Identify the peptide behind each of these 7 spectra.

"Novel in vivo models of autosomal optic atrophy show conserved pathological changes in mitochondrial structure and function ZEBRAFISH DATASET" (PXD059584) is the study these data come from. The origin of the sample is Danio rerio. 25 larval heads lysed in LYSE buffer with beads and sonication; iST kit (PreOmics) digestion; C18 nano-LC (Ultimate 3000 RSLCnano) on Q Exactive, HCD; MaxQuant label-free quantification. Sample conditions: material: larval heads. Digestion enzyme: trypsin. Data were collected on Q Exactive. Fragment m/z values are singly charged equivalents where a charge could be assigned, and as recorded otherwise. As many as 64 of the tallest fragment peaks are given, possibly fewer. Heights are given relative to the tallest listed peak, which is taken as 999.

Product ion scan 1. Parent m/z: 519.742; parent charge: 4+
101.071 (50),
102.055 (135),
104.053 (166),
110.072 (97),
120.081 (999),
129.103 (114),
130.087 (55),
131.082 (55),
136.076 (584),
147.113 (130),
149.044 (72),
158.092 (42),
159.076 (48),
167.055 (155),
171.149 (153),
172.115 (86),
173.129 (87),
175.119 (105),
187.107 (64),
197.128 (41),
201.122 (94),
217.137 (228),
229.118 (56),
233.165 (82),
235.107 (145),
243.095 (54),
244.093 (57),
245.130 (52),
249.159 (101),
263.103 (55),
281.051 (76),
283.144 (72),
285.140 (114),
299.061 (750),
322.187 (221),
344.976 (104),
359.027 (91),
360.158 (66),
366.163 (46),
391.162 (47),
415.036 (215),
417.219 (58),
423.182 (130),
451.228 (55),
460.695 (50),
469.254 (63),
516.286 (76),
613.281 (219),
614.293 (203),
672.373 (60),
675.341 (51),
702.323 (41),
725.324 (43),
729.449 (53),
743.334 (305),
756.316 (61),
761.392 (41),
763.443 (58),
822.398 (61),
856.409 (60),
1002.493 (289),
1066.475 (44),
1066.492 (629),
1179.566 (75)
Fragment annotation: F immonium at 120.081, y8 at 1066.492, y8-CH4SO at 1002.493, a2 at 217.137, M immonium at 104.053, y1 at 147.113, y1-H2O at 129.103, H immonium at 110.072, y9 at 1179.566, b3 at 360.158, y6 at 822.398, y5(3+) at 229.118, y1-NH3 at 130.087, b2 at 245.130, Q immonium at 101.071
Shortlist:
- MLDFDQFLPM(ox)HQHIC(cam)K: probable, 90%
Calculated mass: 2074.9427 Da
Backbone bonds with an ion: 7 of 15
From protein: Atrial myosin light chain (myl13, Q7ZUB0)
Protein positions: 99-114

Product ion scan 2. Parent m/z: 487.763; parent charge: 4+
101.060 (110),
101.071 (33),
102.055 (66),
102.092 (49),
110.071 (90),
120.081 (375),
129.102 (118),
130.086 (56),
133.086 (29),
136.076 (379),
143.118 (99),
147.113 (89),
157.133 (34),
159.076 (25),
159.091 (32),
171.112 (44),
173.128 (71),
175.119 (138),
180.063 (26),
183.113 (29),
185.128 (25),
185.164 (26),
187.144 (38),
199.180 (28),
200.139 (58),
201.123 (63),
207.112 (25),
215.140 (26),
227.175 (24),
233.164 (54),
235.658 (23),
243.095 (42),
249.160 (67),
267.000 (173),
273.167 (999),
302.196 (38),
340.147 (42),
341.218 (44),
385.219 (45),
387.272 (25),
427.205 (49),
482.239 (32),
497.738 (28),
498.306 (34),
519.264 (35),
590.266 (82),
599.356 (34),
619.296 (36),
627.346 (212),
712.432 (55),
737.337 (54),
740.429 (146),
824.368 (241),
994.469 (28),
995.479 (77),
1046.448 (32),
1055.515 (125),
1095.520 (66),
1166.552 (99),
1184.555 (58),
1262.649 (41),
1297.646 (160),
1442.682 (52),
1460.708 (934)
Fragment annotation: Y immonium at 136.076, F immonium at 120.081, y6 at 824.368, b5 at 627.346, b6 at 740.429, y1 at 175.119, H immonium at 110.071, y4 at 590.266, y9 at 1095.520, E immonium at 102.055, a6 at 712.432, y5 at 737.337, y3 at 427.205, b3 at 385.219, b4 at 498.306, y8 at 994.469, y8(2+) at 497.738
Shortlist:
- IRDIELLTGLSFYHDR: secure, 99%
Calculated mass: 1947.0214 Da
Backbone bonds with an ion: 11 of 15
From protein: Ectonucleotide pyrophosphatase/phosphodiesterase 1 (enpp1, B0JZL7)
Protein positions: 847-862

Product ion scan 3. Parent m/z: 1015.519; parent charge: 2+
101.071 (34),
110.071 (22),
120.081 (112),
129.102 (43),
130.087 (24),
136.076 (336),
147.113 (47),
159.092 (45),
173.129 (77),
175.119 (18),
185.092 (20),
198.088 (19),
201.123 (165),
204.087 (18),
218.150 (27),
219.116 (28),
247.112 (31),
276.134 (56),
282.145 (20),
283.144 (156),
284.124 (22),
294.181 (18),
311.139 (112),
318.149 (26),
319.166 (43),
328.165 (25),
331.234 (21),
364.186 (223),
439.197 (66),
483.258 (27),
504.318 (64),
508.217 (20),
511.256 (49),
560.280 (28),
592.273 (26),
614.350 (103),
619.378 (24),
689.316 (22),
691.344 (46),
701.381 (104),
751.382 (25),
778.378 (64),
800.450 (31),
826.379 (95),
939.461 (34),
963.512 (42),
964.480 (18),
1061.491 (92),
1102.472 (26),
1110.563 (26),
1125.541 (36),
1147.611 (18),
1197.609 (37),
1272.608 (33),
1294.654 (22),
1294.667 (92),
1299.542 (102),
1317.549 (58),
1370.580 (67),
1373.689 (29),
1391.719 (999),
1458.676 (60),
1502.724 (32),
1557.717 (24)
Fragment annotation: y13 at 1391.719, Y immonium at 136.076, b3 at 364.186, b2 at 201.123, YF-CO internal at 283.144, YF internal at 311.139, F immonium at 120.081, y7 at 701.381, y6 at 614.350, y12 at 1294.667, a2 at 173.129, YFQ internal at 439.197, FQ internal at 276.134, b4 at 511.256, y1 at 147.113, PPSFYV internal at 691.344, y1-H2O at 129.102, y9 at 963.512, y11 at 1197.609, Q immonium at 101.071, y8 at 800.450, a4 at 483.258, y2 at 218.150, PPSFY internal at 592.273, y14-H2O(2+) at 751.382, y1-NH3 at 130.087, PAD internal at 284.124, y3 at 331.234, PS internal at 185.092, PPS internal at 282.145
Shortlist:
- SIYFQPPSFYVSPADLAK: secure, 99%
Calculated mass: 2029.0197 Da
Backbone bonds with an ion: 13 of 17
From protein: Apoptosis-inducing factor 1, mitochondrial (aifm1, A0A8M2BCB6)
Protein positions: 339-356

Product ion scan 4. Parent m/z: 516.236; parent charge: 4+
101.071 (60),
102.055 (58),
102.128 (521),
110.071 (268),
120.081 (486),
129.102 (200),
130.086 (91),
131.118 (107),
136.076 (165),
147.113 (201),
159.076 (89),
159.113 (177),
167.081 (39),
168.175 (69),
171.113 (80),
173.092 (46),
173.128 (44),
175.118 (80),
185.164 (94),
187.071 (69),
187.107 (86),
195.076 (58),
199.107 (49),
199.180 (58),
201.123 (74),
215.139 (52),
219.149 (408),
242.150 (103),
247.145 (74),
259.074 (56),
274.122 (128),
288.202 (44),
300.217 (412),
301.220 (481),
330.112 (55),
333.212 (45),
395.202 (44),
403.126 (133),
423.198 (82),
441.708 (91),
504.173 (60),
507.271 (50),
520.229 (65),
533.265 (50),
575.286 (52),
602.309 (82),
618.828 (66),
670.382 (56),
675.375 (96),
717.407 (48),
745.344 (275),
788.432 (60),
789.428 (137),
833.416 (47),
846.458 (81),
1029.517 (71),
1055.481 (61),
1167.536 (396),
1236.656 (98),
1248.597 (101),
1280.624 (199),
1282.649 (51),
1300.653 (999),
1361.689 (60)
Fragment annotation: y10 at 1167.536, y6 at 745.344, H immonium at 110.071, y1 at 147.113, y1-H2O at 129.102, y11 at 1280.624, y1-NH3 at 130.086, y7(2+) at 441.708, GEVH internal at 423.198, b5-H2O at 504.173, a1 at 102.055, b2-H2O at 259.074, b3-H2O at 330.112, y4 at 533.265
Shortlist:
- EM(ox)ASSM(ox)LIGEVHPDDRDK: probable, 90%
Calculated mass: 2060.9143 Da
Backbone bonds with an ion: 6 of 17
From protein: Cytochrome b5 (cyb5a, Q7T341)
Protein positions: 76-93

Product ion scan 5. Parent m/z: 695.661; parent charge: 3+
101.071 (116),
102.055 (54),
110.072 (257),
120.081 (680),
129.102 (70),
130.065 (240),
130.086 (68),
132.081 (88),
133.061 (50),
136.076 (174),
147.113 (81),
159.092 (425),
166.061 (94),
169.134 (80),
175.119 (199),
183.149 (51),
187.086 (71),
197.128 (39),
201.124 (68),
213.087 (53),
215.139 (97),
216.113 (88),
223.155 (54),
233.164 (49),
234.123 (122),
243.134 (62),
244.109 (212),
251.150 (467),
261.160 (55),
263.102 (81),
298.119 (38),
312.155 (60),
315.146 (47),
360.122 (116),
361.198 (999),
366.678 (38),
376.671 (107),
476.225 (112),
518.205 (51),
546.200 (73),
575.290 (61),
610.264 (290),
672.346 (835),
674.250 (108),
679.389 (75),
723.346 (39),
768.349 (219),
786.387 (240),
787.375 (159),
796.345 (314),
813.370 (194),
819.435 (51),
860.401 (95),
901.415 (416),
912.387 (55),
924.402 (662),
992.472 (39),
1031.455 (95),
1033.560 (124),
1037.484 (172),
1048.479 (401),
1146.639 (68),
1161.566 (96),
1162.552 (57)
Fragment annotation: y2 at 361.198, y5 at 672.346, F immonium at 120.081, b7 at 924.402, b2 at 251.150, W immonium at 159.092, y7 at 901.415, y8 at 1048.479, b6 at 796.345, b5 at 610.264, H immonium at 110.072, y6 at 786.387, a6 at 768.349, y1 at 175.119, b8 at 1037.484, Q immonium at 101.071, PDM(ox) internal at 360.122, y3 at 476.225, y9 at 1161.566, b7-CH4SO at 860.401, y8-NH3 at 1031.455, FD internal at 263.102, PV-CO internal at 169.134, PDM(ox)W internal at 546.200, y4 at 575.290, PVD internal at 312.155, IF internal at 261.160, a2 at 223.155, PD internal at 213.087, IF-CO internal at 233.164, WQ internal at 315.146, PV internal at 197.128
Shortlist:
- LHPDM(ox)WQIFDNPVDWR: secure, 99%
Calculated mass: 2083.9574 Da
Backbone bonds with an ion: 12 of 15
From protein: procollagen-lysine 5-dioxygenase (plod3, A3KNH4)
Protein positions: 517-532

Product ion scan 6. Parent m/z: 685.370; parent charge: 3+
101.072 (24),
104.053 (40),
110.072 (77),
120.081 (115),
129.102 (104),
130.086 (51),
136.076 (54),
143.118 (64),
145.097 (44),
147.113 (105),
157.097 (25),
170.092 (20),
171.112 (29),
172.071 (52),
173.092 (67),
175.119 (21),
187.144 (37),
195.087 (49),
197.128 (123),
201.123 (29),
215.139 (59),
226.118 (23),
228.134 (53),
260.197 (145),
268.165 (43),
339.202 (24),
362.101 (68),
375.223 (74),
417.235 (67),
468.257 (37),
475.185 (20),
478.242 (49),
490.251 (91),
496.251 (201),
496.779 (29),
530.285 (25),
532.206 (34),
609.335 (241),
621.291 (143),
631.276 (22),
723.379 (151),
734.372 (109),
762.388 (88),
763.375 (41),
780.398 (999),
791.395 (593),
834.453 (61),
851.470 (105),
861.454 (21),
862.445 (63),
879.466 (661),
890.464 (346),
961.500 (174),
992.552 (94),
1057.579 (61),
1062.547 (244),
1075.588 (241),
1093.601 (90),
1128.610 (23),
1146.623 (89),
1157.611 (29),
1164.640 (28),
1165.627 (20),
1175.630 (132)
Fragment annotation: b8 at 780.398, b9 at 879.466, y7 at 791.395, y8 at 890.464, y10 at 1062.547, b11-H2O at 1075.588, b6 at 609.335, b5 at 496.251, y9 at 961.500, b7 at 723.379, y2 at 260.197, y5 at 621.291, y11 at 1175.630, LT-H2O internal at 197.128, y6 at 734.372, y1 at 147.113, a9 at 851.470, y1-H2O at 129.102, b10 at 992.552, y4 at 490.251, b11 at 1093.601, b12-H2O at 1146.623, b8-H2O at 762.388, H immonium at 110.072, y3 at 375.223, MDD internal at 362.101, TA internal at 173.092, AV-CO internal at 143.118, b9-NH3 at 862.445, LT internal at 215.139, IN internal at 228.134, NG internal at 172.071, y1-NH3 at 130.086, b5-H2O at 478.242, b2 at 195.087, TA-CO internal at 145.097, b8-NH3 at 763.375, M immonium at 104.053, LT-CO internal at 187.144, a5 at 468.257, AV internal at 171.112, TV internal at 201.123, b10(2+) at 496.779, b12 at 1164.640, GV internal at 157.097, b9-H2O at 861.454, LMDD internal at 475.185
Shortlist:
- HGTTVINGVLTAVGLMDDLK: secure, 99%
Calculated mass: 2053.0878 Da
Backbone bonds with an ion: 16 of 19
From protein: Hbae3 protein (hbae3, Q7ZYZ4)
Protein positions: 60-79

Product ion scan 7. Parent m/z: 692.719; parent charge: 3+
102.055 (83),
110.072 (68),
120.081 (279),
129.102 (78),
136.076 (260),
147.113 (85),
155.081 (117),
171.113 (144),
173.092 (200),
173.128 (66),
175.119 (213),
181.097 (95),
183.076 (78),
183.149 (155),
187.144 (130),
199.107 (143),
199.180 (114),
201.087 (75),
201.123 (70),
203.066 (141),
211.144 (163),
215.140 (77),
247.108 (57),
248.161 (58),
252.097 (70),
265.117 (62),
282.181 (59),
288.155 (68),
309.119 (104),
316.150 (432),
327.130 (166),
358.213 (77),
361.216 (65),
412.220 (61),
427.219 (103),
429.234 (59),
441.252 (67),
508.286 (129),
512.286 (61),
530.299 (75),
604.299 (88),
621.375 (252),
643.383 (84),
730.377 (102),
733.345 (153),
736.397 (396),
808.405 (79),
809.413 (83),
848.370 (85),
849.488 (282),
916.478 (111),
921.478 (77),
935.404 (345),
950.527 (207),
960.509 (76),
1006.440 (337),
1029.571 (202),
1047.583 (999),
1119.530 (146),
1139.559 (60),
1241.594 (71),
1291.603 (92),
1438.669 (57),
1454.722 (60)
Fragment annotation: y9 at 1047.583, DLS internal at 316.150, y6 at 736.397, y7 at 849.488, F immonium at 120.081, y5 at 621.375, y1 at 175.119, y8 at 950.527, b10 at 1029.571, y4 at 508.286, a2 at 199.180, b9 at 916.478, PTID internal at 427.219, b7-H2O at 730.377, IDLS internal at 429.234, PAL internal at 282.181
Shortlist:
- LLSLM(ox)SSPALPTIDLSVFR: probable, 90%
Calculated mass: 2075.1337 Da
Backbone bonds with an ion: 8 of 18
From protein: Leucine-rich PPR motif-containing protein, mitochondrial (lrpprc, A0A8N1TT16)
Protein positions: 546-564